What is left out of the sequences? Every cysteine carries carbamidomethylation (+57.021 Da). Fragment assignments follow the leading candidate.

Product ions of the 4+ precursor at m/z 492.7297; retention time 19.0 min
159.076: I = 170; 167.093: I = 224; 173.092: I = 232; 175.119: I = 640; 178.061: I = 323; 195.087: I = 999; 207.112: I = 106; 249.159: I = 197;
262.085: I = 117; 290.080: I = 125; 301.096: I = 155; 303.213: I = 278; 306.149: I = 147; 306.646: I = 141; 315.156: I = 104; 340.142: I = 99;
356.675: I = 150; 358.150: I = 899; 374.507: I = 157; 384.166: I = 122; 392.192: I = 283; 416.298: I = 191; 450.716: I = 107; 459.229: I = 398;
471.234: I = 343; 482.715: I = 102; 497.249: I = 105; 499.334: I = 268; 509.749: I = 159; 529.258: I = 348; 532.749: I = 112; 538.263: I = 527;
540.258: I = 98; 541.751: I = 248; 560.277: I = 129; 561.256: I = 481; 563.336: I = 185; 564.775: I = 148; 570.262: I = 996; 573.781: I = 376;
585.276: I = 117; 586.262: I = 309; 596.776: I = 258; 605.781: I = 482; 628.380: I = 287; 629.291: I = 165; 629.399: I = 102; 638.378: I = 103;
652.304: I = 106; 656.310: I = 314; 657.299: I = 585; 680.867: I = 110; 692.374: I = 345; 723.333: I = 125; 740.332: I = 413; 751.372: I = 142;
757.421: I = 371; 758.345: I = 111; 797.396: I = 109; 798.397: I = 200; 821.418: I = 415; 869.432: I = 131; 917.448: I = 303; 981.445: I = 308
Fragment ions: 175.119 is y1 +R, 303.213 is y2 +K, 416.298 is y3 +I, 563.336 is y4 +M[Oxidation], 692.374 is y5 +E, 821.418 is y6 +E, 981.445 is y7 +C, 541.751 is y8(2+) +T, 570.262 is y9(2+) +G, 605.781 is y10(2+) +A, 656.310 is y11(2+) +T, 195.087 is b2 +GH, 358.150 is b3 +Y, 471.234 is b4 +L, 586.262 is b5 +N[Deamidated], 657.299 is b6 +A, 758.345 is b7 +T, 499.334 is y4-64, 628.380 is y5-64, 757.421 is y6-64, 917.448 is y7-64, 482.715 is y7-17(2+), 509.749 is y8-64(2+), 532.749 is y8-18(2+), 538.263 is y9-64(2+), 561.256 is y9-18(2+), 573.781 is y10-64(2+), 596.776 is y10-18(2+), 340.142 is b3-18, 740.332 is b7-18, 167.093 is a2, 159.076 is int. GT, 173.092 is int. AT, 262.085 is int. TC, 290.080 is int. CE
Sequence: GHYLN[Deamidated]ATAGTCEEM[Oxidation]IKR [probable, 95%]
Chemical formula: C81H130N24O29S2
Monoisotopic mass: 1966.8877 Da
Precursor error: +1.0 ppm
Intensity explained: 73%
Bonds covered: 15 of 16
Protein match: Ribulose bisphosphate carboxylase large chain (rbcL, Q3C1J4)
Protein positions: 237-253
Observed mass: 1966.890 Da
Order taken from the database: G1-H2

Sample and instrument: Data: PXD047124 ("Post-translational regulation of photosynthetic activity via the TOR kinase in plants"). The biological material was derived from Nicotiana benthamiana. Protein cleavage by trypsin. Which instrument and fragmentation? Q Exactive and HCD.